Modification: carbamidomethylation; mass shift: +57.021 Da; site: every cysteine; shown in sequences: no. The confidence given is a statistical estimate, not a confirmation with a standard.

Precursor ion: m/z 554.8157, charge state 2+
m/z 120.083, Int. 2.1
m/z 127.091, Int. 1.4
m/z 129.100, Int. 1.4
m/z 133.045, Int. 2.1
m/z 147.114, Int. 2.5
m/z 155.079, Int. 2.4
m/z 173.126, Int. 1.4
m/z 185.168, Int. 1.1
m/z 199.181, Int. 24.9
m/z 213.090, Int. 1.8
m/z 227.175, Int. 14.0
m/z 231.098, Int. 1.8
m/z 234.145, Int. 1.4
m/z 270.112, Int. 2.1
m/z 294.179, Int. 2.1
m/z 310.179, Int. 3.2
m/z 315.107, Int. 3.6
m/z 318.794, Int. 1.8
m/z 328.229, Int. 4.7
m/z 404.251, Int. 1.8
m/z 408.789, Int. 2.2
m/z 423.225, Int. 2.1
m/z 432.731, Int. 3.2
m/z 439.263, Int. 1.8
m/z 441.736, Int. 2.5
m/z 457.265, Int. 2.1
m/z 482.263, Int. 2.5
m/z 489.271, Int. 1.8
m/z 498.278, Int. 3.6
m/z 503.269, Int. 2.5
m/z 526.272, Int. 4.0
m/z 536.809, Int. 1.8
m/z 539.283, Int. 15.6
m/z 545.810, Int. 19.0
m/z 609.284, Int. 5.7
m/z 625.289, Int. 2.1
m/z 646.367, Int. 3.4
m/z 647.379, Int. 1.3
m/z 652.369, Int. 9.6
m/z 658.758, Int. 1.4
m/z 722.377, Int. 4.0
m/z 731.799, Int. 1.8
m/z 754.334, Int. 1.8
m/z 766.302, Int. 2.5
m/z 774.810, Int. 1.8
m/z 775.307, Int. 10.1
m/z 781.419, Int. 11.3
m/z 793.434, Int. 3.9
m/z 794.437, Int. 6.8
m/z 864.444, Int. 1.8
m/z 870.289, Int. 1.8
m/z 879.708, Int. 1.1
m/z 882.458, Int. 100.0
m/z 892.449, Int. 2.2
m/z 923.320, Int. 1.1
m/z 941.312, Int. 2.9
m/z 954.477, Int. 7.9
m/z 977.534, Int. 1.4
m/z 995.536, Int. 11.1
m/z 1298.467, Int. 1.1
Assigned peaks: [(147.11, "y1"), (199.18, "a2"), (227.18, "b2"), (231.10, "int. TE"), (310.18, "y2"), (328.23, "b3"), (432.73, "y8-H2O++"), (439.26, "b4-H2O"), (441.74, "y8++"), (457.27, "b4"), (482.26, "y4"), (489.27, "y9-H2O++"), (498.28, "y9++"), (539.28, "y5"), (545.81, "precursor-H2O++"), (652.37, "y6"), (781.42, "y7"), (864.44, "y8-H2O"), (882.46, "y8"), (977.53, "y9-H2O"), (995.54, "y9")]
Peptide: LLTELGATYK, 99%
Theoretical neutral mass: 1107.6176 Da; Error: -0.7 ppm; Backbone bonds with an ion: 8 of 9; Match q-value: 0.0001; From protein: Glutaredoxin like (CEY00_Acc05661, A0A2R6RK09); Location: 32-41; Organism: Actinidia chinensis; Neutral mass: 1107.617 Da; Order taken from the database: A7-T8

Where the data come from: Source organism: Actinidia chinensis. The sample: material: extracellular vesicles from pollen; treatment: germinated pollen; medium: germination medium (10% sucrose, boric acid, calcium nitrate). Proteolytic enzyme: trypsin. The experiment used TripleTOF 6600 as its mass spectrometer.